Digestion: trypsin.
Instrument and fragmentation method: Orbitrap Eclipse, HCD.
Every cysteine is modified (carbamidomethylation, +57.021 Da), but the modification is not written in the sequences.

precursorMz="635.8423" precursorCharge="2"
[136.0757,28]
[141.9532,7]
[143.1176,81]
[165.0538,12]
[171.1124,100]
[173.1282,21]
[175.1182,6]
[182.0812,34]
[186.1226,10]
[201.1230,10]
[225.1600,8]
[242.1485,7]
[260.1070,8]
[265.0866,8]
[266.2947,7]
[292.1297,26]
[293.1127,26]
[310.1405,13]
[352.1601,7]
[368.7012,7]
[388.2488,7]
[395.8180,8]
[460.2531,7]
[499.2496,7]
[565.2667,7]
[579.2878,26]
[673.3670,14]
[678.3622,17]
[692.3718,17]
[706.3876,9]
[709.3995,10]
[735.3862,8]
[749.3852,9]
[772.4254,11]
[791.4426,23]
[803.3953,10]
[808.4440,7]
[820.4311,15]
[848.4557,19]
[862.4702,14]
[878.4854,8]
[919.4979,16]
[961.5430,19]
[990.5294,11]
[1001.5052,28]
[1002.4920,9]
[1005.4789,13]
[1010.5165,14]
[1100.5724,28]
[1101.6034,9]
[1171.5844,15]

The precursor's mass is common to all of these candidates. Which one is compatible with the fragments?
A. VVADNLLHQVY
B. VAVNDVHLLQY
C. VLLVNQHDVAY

Answer: B, VAVNDVHLLQY. Matching b and y ions: 6 for A, 11 for B and 3 for C.

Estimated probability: 0.99
Peaks accounted for: Y immonium = 136.0757 | a2 = 143.1176 | b2 = 171.1124 | y1 = 182.0812 | int. LQ = 242.1485 | y2-H2O = 292.1297 | y2-NH3 = 293.1127 | y2 = 310.1405 | int. DVH = 352.1601 | b5 = 499.2496 | y5 = 673.3670 | b7 = 735.3862 | y6 = 772.4254 | b8 = 848.4557 | b9 = 961.5430 | y8 = 1001.5052 | y9 = 1100.5724